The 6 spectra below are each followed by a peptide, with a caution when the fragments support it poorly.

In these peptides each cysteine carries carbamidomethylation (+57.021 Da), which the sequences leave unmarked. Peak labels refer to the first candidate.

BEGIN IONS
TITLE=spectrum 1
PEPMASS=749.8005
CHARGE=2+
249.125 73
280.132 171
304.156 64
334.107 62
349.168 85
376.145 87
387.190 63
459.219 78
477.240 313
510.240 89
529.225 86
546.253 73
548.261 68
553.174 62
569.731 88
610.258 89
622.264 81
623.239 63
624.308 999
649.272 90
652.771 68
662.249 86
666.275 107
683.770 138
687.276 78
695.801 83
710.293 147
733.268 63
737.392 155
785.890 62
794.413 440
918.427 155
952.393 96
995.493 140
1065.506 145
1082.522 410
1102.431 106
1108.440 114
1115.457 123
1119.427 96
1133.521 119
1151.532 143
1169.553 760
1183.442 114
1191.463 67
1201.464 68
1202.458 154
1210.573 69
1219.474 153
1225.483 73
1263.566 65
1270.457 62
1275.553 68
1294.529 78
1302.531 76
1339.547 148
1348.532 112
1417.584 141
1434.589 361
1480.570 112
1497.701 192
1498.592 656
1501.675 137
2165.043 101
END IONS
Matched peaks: none
Ranked matches: unidentified

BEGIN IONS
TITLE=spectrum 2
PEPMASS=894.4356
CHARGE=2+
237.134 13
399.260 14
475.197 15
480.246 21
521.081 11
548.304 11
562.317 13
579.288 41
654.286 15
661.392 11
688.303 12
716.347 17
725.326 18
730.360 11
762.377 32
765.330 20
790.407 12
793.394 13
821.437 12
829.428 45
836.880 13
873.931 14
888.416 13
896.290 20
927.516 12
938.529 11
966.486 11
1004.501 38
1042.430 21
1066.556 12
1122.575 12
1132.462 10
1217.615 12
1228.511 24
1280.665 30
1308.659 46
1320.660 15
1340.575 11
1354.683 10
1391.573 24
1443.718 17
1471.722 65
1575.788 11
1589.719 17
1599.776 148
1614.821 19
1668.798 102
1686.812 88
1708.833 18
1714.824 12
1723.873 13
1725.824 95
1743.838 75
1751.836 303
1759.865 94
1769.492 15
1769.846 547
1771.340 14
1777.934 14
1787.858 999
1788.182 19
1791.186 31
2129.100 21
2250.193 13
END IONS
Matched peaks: none
Ranked matches: no peptide assigned

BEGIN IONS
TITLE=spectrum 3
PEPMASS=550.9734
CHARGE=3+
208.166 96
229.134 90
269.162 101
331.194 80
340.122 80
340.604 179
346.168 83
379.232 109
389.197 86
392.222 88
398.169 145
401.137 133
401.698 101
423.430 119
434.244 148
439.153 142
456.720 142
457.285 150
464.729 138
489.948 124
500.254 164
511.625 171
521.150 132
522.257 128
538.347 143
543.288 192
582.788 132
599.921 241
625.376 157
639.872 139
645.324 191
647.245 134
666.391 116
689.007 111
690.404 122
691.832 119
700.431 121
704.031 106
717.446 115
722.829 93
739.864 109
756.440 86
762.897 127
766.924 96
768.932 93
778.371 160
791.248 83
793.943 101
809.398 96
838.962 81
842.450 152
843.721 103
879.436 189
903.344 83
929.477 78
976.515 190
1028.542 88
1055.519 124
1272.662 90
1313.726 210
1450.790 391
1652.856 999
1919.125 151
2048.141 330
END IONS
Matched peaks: none
Ranked matches: unassigned

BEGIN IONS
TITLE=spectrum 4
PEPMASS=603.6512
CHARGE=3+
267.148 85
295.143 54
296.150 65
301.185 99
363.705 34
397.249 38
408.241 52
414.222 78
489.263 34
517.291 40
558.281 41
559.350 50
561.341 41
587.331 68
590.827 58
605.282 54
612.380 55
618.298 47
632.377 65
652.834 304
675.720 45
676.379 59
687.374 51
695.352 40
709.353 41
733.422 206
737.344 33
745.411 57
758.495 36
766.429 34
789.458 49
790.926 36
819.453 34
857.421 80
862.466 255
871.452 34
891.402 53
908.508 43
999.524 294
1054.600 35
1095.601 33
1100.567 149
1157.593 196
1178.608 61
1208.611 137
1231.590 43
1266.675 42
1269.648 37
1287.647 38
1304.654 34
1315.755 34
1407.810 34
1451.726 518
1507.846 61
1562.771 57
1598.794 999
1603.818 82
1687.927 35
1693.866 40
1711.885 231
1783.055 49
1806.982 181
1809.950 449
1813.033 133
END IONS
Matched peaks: none
Ranked matches: unidentified

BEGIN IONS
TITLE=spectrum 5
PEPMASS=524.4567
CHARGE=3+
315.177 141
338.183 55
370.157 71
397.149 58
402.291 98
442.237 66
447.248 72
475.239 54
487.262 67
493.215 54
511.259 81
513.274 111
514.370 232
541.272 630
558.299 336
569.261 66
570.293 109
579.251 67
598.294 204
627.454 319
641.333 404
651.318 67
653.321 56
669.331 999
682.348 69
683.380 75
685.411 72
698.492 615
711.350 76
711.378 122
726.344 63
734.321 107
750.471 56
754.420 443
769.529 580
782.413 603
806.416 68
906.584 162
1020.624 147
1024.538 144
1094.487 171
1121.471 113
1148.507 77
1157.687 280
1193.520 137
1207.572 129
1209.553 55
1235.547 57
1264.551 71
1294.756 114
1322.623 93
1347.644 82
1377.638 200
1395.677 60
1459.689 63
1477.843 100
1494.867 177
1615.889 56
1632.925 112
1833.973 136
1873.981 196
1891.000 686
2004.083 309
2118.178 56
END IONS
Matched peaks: none
Ranked matches: unidentified

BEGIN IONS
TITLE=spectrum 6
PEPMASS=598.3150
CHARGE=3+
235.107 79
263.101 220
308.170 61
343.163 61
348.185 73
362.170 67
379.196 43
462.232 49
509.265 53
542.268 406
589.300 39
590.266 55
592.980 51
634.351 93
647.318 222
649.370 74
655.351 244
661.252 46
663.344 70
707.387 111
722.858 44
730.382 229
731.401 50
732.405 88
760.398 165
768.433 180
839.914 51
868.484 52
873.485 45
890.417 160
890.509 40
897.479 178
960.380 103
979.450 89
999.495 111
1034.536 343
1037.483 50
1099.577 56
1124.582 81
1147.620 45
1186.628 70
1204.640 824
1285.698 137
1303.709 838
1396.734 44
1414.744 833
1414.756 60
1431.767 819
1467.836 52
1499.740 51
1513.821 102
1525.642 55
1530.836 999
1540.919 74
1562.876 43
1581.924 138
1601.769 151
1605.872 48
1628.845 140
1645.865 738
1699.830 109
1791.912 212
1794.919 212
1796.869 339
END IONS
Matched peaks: none
Ranked matches: no peptide assigned

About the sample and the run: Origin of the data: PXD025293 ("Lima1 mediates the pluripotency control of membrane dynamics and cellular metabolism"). Derived from Mus musculus. Enzymatic digestion was performed using trypsin. Acquisition instrument: timsTOF Pro. Fragment peaks have been charge-reduced to 1+ wherever their charge could be determined.